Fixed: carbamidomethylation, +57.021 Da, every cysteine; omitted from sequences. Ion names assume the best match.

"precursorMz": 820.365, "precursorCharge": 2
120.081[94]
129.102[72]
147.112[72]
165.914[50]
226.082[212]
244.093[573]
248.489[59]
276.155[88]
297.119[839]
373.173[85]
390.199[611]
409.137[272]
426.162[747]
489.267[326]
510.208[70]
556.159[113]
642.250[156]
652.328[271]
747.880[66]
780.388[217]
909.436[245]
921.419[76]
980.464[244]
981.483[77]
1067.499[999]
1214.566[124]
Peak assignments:
| m/z | ion |
|---|---|
| 147.112 | y1 +K |
| 276.155 | y2 +E |
| 390.199 | y3 +N |
| 489.267 | y4 +V |
| 652.328 | y5 +Y |
| 780.388 | y6 +Q |
| 909.436 | y7 +E |
| 980.464 | y8 +A |
| 1067.499 | y9 +S |
| 1214.566 | y10 +F |
| 297.119 | b3 +[Gln->pyro-Glu]-QAN |
| 426.162 | b4 +E |
| 129.102 | y1-H2O |
| 373.173 | y3-NH3 |
| 409.137 | b4-NH3 |
| 642.250 | b6-H2O |
| 226.082 | internal NE-H2O |
| 244.093 | internal NE |
| 120.081 | imm(F) |
Rank 1: [Gln->pyro-Glu]-QANEFSAEQYVNEK, probability 99%
Mods: cyclisation to pyroglutamate on the N-terminus; Theoretical neutral mass: 1638.7162 Da; Share of listed intensity explained: 92%; Cleavages seen: 11 of 13; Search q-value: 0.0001; Source protein: Uncharacterized protein LOC113493771 (LOC113493771, A0A7E5VH61); Organism: Trichoplusia ni

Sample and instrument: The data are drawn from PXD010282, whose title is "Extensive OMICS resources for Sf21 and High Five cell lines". Species listed for the study: Spodoptera frugiperda and Trichoplusia ni. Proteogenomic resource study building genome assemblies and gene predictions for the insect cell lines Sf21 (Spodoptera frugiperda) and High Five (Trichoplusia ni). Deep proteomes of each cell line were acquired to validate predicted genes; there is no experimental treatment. Sample conditions: strain: High Five; material: cells; extract: tryptic peptides, high pH reversed-phase prefractionated; method: MaxQuant Andromeda peak list, HCD FTMS. Cleaved with trypsin. The software merged each recognised isotope cluster into one peak at charge 1.